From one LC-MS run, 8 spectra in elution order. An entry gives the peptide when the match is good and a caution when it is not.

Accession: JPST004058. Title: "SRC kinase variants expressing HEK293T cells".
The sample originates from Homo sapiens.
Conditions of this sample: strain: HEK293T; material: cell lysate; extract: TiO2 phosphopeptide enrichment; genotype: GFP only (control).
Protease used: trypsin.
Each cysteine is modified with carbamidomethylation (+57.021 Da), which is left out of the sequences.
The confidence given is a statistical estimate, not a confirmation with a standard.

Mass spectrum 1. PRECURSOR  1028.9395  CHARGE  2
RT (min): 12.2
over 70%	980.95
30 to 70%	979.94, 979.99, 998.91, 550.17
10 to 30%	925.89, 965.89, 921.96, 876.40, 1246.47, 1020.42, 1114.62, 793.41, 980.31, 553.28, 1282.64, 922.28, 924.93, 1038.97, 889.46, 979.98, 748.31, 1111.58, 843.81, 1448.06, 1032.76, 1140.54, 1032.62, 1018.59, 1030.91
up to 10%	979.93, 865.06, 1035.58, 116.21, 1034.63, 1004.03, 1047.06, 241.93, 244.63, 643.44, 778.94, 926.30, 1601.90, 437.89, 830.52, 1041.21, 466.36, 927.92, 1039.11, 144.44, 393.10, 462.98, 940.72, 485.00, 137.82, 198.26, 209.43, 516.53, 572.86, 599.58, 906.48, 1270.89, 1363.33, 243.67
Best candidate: HAS(ph)SSPES(ph)PKPAPAPGSHR [20%] / HASSS(ph)PES(ph)PKPAPAPGSHR [15%] / HASS(ph)SPES(ph)PKPAPAPGSHR [15%] / HASS(ph)S(ph)PESPKPAPAPGSHR [5%]
The fragments leave the site open.
Precursor neutral mass: 2055.864 Da
Interpreted peaks, taking the likeliest candidate:
b5: 550.17
y5: 553.28
y9: 889.46
precursor-H3PO4^2: 979.94
precursor-NH3^2: 1020.42
y11: 1114.62

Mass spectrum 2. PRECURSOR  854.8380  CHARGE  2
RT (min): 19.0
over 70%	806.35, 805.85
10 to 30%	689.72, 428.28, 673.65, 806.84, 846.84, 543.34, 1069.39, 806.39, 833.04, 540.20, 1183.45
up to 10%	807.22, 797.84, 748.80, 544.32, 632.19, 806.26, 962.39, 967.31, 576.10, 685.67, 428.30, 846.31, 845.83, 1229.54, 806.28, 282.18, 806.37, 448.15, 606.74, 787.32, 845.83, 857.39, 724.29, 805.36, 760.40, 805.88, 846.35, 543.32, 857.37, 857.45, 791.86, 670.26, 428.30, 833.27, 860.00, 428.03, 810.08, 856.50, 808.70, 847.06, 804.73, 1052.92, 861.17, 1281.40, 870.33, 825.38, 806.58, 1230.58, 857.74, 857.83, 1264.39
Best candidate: HEDGTQSDS(ph)EDPLAK [60%] / HEDGTQS(ph)DSEDPLAK [25%] / HEDGT(ph)QSDSEDPLAK [5%]
The fragments leave the site open.
Taxon: Homo sapiens
Precursor neutral mass: 1707.661 Da
Interpreted peaks, taking the likeliest candidate:
PLA internal: 282.18
y4: 428.28
b5: 540.20
y5: 543.32
b11-H2O^2: 632.19
b12^2: 689.72
precursor-H3PO4^2: 805.85
precursor-H2O^2: 845.83
precursor-NH3^2: 846.31
b8: 870.33
y12-H3PO4: 1229.54
b11: 1281.40

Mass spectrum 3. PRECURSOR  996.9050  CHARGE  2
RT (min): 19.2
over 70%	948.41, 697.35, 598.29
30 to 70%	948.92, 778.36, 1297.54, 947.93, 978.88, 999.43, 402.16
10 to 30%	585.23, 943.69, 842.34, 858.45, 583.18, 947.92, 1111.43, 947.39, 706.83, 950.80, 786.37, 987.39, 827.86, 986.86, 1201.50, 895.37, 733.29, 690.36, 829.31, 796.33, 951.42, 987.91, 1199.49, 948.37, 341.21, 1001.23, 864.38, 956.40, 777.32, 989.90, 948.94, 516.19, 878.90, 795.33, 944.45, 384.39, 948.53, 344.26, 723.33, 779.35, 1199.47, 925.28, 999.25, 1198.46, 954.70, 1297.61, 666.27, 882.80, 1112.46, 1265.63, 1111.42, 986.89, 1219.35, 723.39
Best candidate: ASNET(ph)LVSCSSSGSDQQR [80%] / AS(ph)NETLVSCSSSGSDQQR [10%]
The fragments leave the site open.
Taxon: Homo sapiens
Precursor neutral mass: 1991.795 Da
Interpreted peaks, taking the likeliest candidate:
b4: 402.16
b5: 583.18
b6-H3PO4: 598.29
b7-H3PO4: 697.35
b7-H2O: 777.32
b7: 795.33
y14^2: 796.33
y8: 864.38
precursor-H3PO4^2: 947.92
y9: 951.42
precursor-H2O^2: 987.91
b10-H2O: 1111.42
y10: 1111.43
y11: 1198.46
y11+i: 1199.47
y12: 1297.54

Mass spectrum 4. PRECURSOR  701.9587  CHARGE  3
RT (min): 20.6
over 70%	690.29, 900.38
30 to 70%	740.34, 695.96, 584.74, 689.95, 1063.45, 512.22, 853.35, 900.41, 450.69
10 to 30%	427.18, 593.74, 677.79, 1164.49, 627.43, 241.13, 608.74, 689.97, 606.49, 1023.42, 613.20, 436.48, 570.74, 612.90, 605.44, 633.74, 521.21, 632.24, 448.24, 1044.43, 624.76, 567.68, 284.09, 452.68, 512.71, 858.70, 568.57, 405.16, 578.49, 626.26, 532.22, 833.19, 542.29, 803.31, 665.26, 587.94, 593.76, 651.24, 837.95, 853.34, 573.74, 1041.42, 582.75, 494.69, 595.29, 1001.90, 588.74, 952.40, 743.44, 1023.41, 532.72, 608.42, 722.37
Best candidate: TTRT(ph)PDTSTYCYETAEK [65%] / TT(ph)RTPDTSTYCYETAEK [10%] / T(ph)TRTPDTSTYCYETAEK [10%]
The fragments leave the site open.
Taxon: Homo sapiens
Precursor neutral mass: 2102.854 Da
Interpreted peaks, taking the likeliest candidate:
b7^2: 427.18
y4: 448.24
y7^2: 450.69
b9-H2O^2: 512.22
b9-NH3^2: 512.71
b9^2: 521.21
y8^2: 532.22
y9-H2O^2: 573.74
y9^2: 582.75
b10-H2O^2: 593.74
y10^2: 626.26
precursor-H2O^3: 695.96
y6: 740.34
b7: 853.34
y7: 900.38
y16^2: 1001.90
b9-H2O: 1023.42
b9: 1041.42
y8: 1063.45
y9: 1164.49

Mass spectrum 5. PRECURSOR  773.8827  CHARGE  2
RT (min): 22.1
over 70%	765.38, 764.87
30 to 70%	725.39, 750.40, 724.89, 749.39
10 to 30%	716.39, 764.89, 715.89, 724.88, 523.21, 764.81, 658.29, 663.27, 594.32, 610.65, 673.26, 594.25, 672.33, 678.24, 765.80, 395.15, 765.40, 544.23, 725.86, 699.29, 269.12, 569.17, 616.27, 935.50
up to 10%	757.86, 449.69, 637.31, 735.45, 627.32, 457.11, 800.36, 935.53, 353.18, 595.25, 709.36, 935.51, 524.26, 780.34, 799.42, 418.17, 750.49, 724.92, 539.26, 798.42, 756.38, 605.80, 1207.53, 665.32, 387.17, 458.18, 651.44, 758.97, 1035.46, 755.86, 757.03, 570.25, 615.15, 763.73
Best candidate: EPGEQASVPLS(ph)PKK [90%]
Chemical formula: C64H108N17O25P
Calculated monoisotopic mass: 1545.7440 Da
Intensity explained: 35%
Taxon: Homo sapiens
Precursor neutral mass: 1545.751 Da
Interpreted peaks:
b4-H2O: 395.15
b5-H2O: 523.21
y4: 539.26
PGEQAS internal: 570.25
b6-H2O: 594.25
b7: 699.29
y13^2: 709.36
precursor-H3PO4^2: 724.89
y6: 749.39
y7-H3PO4: 750.49
precursor-H2O^2: 764.87
precursor-H2O^2+i: 765.38
y8: 935.50

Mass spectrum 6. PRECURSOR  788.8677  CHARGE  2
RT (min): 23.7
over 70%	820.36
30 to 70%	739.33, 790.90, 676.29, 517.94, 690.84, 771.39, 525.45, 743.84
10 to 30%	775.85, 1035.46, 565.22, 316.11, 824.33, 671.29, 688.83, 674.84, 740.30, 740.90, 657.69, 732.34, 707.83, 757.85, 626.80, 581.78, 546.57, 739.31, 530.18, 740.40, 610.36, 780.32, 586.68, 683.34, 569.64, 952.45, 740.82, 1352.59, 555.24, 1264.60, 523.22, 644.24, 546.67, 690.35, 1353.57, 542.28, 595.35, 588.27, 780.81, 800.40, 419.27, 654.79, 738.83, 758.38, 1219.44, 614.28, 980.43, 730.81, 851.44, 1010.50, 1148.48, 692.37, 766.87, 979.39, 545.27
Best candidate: ILGEESGAPSPS(ph)PQK [50%] / ILGEESGAPS(ph)PSPQK [35%]
The fragments leave the site open.
Taxon: Homo sapiens
Precursor neutral mass: 1575.721 Da
Interpreted peaks, taking the likeliest candidate:
b5: 542.28
y13-H3PO4^2: 626.80
y14-H3PO4^2: 683.34
y14^2: 732.34
y7: 820.36
y10: 1035.46

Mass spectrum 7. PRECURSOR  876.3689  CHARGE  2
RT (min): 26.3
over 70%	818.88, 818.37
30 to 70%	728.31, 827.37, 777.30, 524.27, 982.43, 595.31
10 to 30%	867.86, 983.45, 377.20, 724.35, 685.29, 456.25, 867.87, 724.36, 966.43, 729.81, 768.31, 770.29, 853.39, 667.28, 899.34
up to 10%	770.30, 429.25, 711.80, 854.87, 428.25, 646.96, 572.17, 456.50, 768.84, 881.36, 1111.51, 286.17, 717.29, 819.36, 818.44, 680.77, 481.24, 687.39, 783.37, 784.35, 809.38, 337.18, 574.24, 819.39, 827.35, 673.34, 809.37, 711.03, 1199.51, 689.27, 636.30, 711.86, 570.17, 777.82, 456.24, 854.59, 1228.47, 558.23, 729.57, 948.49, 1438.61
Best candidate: VVSS(ph)TSEEEEAFTEK [45%] / VVSSTS(ph)EEEEAFTEK [30%] / VVSST(ph)SEEEEAFTEK [20%]
The fragments leave the site open.
Taxon: Homo sapiens
Precursor neutral mass: 1750.723 Da
Interpreted peaks, taking the likeliest candidate:
b3: 286.17
y3: 377.20
b5-H3PO4: 456.24
y4: 524.27
y5: 595.31
y6: 724.35
y13-H3PO4^2: 728.31
y13-H2O^2: 768.31
b7: 770.29
y13^2: 777.30
precursor-H3PO4^2: 827.37
y7: 853.39
precursor-NH3^2: 867.86
b8: 899.34
y8: 982.43
b11: 1228.47

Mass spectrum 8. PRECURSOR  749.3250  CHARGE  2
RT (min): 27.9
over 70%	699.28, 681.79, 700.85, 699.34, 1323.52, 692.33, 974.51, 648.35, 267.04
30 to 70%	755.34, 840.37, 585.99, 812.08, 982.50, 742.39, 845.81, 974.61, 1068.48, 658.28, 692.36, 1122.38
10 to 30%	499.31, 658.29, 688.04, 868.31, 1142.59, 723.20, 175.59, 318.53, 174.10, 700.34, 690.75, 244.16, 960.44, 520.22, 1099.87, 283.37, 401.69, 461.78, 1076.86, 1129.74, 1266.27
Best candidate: SPNMDISSS(ph)PNIR [60%] / SPNMDIS(ph)SSPNIR [15%] / SPNMDISS(ph)SPNIR [15%]
The fragments leave the site open.
Taxon: Homo sapiens
Precursor neutral mass: 1496.635 Da
Interpreted peaks, taking the likeliest candidate:
y4: 499.31
b6: 658.29
precursor-H3PO4^2: 700.34
y7-H3PO4: 742.39
y7: 840.37
y9: 1068.48
b12: 1323.52